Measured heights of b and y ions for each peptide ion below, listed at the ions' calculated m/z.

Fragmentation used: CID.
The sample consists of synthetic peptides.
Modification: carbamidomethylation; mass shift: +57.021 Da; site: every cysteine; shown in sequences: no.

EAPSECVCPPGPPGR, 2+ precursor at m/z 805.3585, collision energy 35
232.14 <3> "y2+"
298.14 <2> "b3+"
329.19 <19> "y3+"
339.19 <4> "y7++"
385.17 <16> "b4+"
426.25 <84> "y4+"
468.74 <1> "y9++"
483.27 <26> "y5+"
514.21 <20> "b5+"
548.75 <12> "y10++"
580.32 <54> "y6+"
613.28 <10> "y11++"
674.24 <28> "b6+"
677.37 <870> "y7+"
705.32 <999> "y13++"
740.84 <17> "y14++"
773.31 <112> "b7+"
837.40 <278> "y8+"
933.34 <244> "b8+"
936.47 <63> "y9+"
1030.40 <19> "b9+"
1096.50 <94> "y10+"
1127.45 <4> "b10+"
1184.47 <50> "b11+"
1225.55 <18> "y11+"
1281.52 <5> "b12+"
1312.58 <9> "y12+"
1378.58 <2> "b13+"
1409.63 <7> "y13+"
1435.60 <9> "b14+"
1480.67 <1> "y14+"

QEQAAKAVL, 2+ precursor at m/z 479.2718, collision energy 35
132.10 <1> "y1+"
231.17 <80> "y2+"
251.17 <2> "y5++"
258.11 <83> "b2+"
302.21 <39> "y3+"
328.67 <18> "b6++"
350.72 <61> "y7++"
364.19 <129> "b7++"
386.17 <49> "b3+"
413.72 <999> "b8++"
415.24 <49> "y8++"
430.30 <441> "y4+"
457.20 <63> "b4+"
501.34 <205> "y5+"
528.24 <129> "b5+"
572.38 <184> "y6+"
656.34 <52> "b6+"
700.44 <148> "y7+"
727.37 <142> "b7+"
826.44 <250> "b8+"
829.48 <8> "y8+"

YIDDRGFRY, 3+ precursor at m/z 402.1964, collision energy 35
182.08 <1> "y1+"
243.13 <1> "y3++"
271.64 <1> "y4++"
277.15 <67> "b2+"
332.16 <2> "b5++"
338.18 <2> "y2+"
349.69 <43> "y5++"
360.67 <1> "b6++"
392.18 <30> "b3+"
407.20 <97> "y6++"
464.72 <999> "y7++"
485.25 <2> "y3+"
507.21 <2> "b4+"
512.25 <2> "b8++"
521.26 <256> "y8++"
542.27 <10> "y4+"
663.31 <1> "b5+"
720.33 <1> "b6+"
813.40 <1> "y6+"

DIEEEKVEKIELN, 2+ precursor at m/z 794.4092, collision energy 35
229.12 <55> "b2+"
246.14 <28> "y2+"
358.16 <145> "b3+"
373.21 <13> "y6++"
375.19 <63> "y3+"
422.21 <4> "b7++"
487.20 <184> "b4+"
488.27 <91> "y4+"
550.78 <21> "b9++"
551.31 <38> "y9++"
607.32 <158> "b10++"
616.25 <592> "b5+"
616.37 <592> "y5+"
671.84 <648> "b11++"
680.35 <247> "y11++"
728.38 <817> "b12++"
736.90 <511> "y12++"
744.34 <149> "b6+"
745.41 <343> "y6+"
843.41 <405> "b7+"
844.48 <337> "y7+"
972.45 <999> "b8+"
972.57 <999> "y8+"
1100.55 <272> "b9+"
1101.61 <311> "y9+"
1213.63 <604> "b10+"
1230.66 <88> "y10+"
1342.67 <273> "b11+"
1359.70 <42> "y11+"
1455.76 <16> "b12+"

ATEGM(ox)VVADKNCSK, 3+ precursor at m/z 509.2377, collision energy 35
147.11 <1> "y1+"
173.09 <46> "b2+"
234.14 <1> "y2+"
302.13 <5> "b3+"
318.66 <19> "y5++"
359.16 <1> "b4+"
376.17 <5> "y6++"
394.18 <2> "y3+"
411.69 <22> "y7++"
461.23 <19> "y8++"
508.22 <1> "y4+"
509.75 <1> "b10++"
510.76 <1> "y9++"
566.77 <1> "b11++"
584.28 <8> "y10++"
605.26 <4> "b6+"
612.79 <176> "y11++"
636.31 <6> "y5+"
677.31 <999> "y12++"
690.30 <11> "b13++"
704.33 <3> "b7+"
727.83 <69> "y13++"
751.34 <3> "y6+"
775.37 <1> "b8+"
822.38 <7> "y7+"
890.39 <3> "b9+"
921.45 <2> "y8+"
1020.51 <1> "y9+"

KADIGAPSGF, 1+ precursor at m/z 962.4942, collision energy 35
310.14 <18> "y3+"
315.17 <28> "b3+"
407.19 <364> "y4+"
428.25 <135> "b4+"
478.23 <75> "y5+"
485.27 <44> "b5+"
535.25 <37> "y6+"
556.31 <999> "b6+"
648.34 <182> "y7+"
653.36 <46> "b7+"
740.39 <134> "b8+"
763.36 <50> "y8+"
797.42 <168> "b9+"
834.40 <51> "y9+"

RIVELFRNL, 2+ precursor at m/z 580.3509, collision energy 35
246.14 <35> "y2+"
270.19 <26> "b2+"
306.20 <1> "b5++"
369.26 <105> "b3+"
379.73 <3> "b6++"
396.22 <5> "y6++"
402.25 <86> "y3+"
445.76 <2> "y7++"
457.78 <999> "b7++"
498.30 <671> "b4+"
502.30 <32> "y8++"
514.80 <393> "b8++"
549.31 <151> "y4+"
611.39 <302> "b5+"
662.40 <526> "y5+"
758.46 <338> "b6+"
791.44 <98> "y6+"
890.51 <248> "y7+"
914.56 <27> "b7+"
1003.59 <321> "y8+"
1028.60 <5> "b8+"